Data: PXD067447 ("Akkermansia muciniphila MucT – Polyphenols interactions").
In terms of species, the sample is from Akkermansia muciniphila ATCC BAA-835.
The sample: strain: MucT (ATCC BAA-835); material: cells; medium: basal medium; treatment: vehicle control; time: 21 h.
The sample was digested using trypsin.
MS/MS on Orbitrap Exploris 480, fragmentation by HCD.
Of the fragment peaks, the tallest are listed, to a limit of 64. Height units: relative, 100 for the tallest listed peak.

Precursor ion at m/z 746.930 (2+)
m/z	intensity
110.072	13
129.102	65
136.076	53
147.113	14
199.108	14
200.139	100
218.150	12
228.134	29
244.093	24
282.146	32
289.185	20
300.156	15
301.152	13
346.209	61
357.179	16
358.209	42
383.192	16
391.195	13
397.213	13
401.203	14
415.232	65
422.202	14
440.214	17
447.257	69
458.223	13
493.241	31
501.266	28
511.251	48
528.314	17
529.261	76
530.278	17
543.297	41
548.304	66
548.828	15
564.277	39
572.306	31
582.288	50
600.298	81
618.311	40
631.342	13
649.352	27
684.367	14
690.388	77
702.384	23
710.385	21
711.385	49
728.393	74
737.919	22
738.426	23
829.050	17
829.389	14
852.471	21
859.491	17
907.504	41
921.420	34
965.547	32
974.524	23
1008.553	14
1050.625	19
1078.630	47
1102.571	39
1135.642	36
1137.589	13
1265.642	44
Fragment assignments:
690.39 y14++
129.10 y1-H2O
415.23 y5
1078.63 b10
358.21 y4
1135.64 b11
282.15 int(IGE-H2O)
965.55 b9
738.43 prec-NH3++
737.92 prec-H2O++
852.47 b8
528.31 y6
548.83 y11++
300.16 int(IGE)
147.11 y1
397.21 b4
Proposed sequence: IPADRIGELIGPGGK
Certainty: high, 99%
Molecular formula: C66H113N19O20 | Monoisotopic mass: 1491.8409 Da | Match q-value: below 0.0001 | Protein's organism: Akkermansia muciniphila | Measured neutral mass: 1491.845 Da
Probable co-eluting peptide: NIYGADGVELTAAAK (2+, m/z 746.89): y2 218.15, b2 228.13, y9 859.49, y10 974.52, y12 1102.57, y13 1265.64